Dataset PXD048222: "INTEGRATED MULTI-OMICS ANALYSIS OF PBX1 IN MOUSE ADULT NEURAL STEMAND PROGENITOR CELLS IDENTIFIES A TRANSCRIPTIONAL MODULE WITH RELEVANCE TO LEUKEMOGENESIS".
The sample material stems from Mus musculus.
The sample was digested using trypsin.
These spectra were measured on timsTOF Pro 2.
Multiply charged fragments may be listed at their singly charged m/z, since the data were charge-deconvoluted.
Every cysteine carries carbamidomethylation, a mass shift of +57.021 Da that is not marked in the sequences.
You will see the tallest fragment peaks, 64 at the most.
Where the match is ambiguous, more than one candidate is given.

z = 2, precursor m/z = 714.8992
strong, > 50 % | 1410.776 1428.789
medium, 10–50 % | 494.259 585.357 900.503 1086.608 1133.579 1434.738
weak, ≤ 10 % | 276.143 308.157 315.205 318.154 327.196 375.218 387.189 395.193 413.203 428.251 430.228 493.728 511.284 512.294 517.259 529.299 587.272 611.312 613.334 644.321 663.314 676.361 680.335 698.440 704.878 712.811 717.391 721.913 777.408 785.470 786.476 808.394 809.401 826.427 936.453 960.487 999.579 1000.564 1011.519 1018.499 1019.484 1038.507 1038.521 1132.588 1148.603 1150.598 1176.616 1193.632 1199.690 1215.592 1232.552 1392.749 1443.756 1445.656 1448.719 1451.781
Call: QTLSVDSLPLVEK, probability 99%
Formula: C63H109N15O22
Monoisotopic mass: 1427.7872 Da
Mass error: -2.3 ppm
Protein match: Centrosomal protein of 135 kDa (Cep135, Q6P5D4)
Taxon: Mus musculus
Marked peaks: a3 (315.21); y3 (375.22); b4-NH3 (413.20); b4 (430.23); b5-H2O (511.28); b5 (529.30); y5 (585.36); b6 (644.32); y6 (698.44); y7 (785.47); b8-H2O (826.43); y8 (900.50); y9 (999.58); y10 (1086.61); y11 (1199.69); p (1428.79)